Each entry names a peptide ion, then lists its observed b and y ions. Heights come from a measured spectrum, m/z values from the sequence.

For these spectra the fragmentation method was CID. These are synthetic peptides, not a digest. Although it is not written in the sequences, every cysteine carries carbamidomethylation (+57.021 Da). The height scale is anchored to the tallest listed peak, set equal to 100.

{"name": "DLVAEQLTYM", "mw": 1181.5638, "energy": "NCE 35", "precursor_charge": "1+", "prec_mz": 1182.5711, "data": [[528.266, 1, "b5"], [655.312, 3, "y5"], [656.325, 5, "b6"], [769.409, 22, "b7"], [784.355, 1, "y6"], [855.392, 3, "y7"], [870.457, 38, "b8"], [1033.520, 100, "b9"]]}

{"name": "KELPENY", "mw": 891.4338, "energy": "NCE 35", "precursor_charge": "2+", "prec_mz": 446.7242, "data": [[182.081, 16, "y1"], [258.145, 2, "b2"], [296.124, 12, "y2"], [356.187, 5, "b6²⁺"], [371.229, 92, "b3"], [425.167, 9, "y3"], [468.282, 3, "b4"], [522.219, 100, "y4"], [597.324, 21, "b5"], [635.304, 7, "y5"], [711.367, 38, "b6"]]}

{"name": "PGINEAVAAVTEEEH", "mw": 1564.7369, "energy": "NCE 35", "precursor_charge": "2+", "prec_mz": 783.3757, "data": [[268.166, 2, "b3"], [285.119, 6, "y2"], [382.208, 5, "b4"], [414.162, 8, "y3"], [443.201, 1, "y8²⁺"], [492.735, 2, "y9²⁺"], [511.251, 10, "b5"], [543.205, 9, "y4"], [582.288, 7, "b6"], [592.775, 2, "y11²⁺"], [644.252, 57, "y5"], [649.797, 1, "y12²⁺"], [681.357, 25, "b7"], [734.849, 10, "y14²⁺"], [743.321, 37, "y6"], [752.394, 20, "b8"], [814.358, 48, "y7"], [823.431, 11, "b9"], [885.395, 100, "y8"], [922.499, 26, "b10"], [984.463, 42, "y9"], [1023.547, 3, "b11"], [1055.500, 45, "y10"], [1152.589, 7, "b12"], [1184.543, 12, "y11"], [1281.632, 9, "b13"], [1298.586, 7, "y12"], [1410.675, 25, "b14"], [1411.670, 31, "y13"]]}

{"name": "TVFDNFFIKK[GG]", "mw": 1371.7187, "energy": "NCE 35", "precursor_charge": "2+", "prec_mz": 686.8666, "data": [[201.123, 3, "b2"], [348.192, 2, "b3"], [389.251, 16, "y2"], [455.761, 2, "y6²⁺"], [463.219, 3, "b4"], [502.335, 12, "y3"], [577.262, 5, "b5"], [586.809, 100, "y8²⁺"], [636.343, 4, "y9²⁺"], [649.403, 21, "y4"], [724.330, 3, "b6"], [796.472, 10, "y5"], [871.398, 1, "b7"], [910.515, 11, "y6"], [984.483, 2, "b8"], [1025.542, 11, "y7"], [1172.610, 29, "y8"]]}

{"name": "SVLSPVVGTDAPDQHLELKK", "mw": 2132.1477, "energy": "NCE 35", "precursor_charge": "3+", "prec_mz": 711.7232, "data": [[300.192, 3, "b3"], [387.224, 6, "b4"], [388.292, 2, "y3"], [583.345, 19, "b6"], [589.830, 3, "y10²⁺"], [682.413, 2, "b7"], [697.867, 2, "y12²⁺"], [726.378, 7, "y13²⁺"], [775.912, 3, "y14²⁺"], [825.446, 2, "y15²⁺"], [873.973, 63, "y16²⁺"], [917.489, 44, "y17²⁺"], [974.031, 100, "y18²⁺"]]}

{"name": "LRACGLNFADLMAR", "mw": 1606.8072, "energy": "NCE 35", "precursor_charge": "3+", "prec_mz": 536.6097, "data": [[175.119, 4, "y1"], [245.644, 3, "y4²⁺"], [246.156, 11, "y2"], [270.192, 2, "b2"], [279.644, 2, "b5²⁺"], [303.157, 2, "y5²⁺"], [336.187, 8, "b6²⁺"], [338.676, 5, "y6²⁺"], [341.230, 1, "b3"], [377.197, 31, "y3"], [393.208, 21, "b7²⁺"], [412.210, 18, "y7²⁺"], [466.742, 79, "b8²⁺"], [469.232, 33, "y8²⁺"], [490.281, 29, "y4"], [501.260, 8, "b4"], [502.261, 100, "b9²⁺"], [525.774, 11, "y9²⁺"], [554.284, 4, "y10²⁺"], [558.282, 5, "b5"], [559.774, 23, "b10²⁺"], [605.308, 83, "y5"], [616.316, 51, "b11²⁺"], [634.300, 2, "y11²⁺"], [669.818, 4, "y12²⁺"], [671.366, 19, "b6"], [676.345, 57, "y6"], [681.836, 10, "b12²⁺"], [717.355, 10, "b13²⁺"], [747.869, 4, "y13²⁺"], [785.409, 13, "b7"], [823.413, 16, "y7"], [932.477, 4, "b8"], [937.456, 7, "y8"], [1003.514, 1, "b9"]]}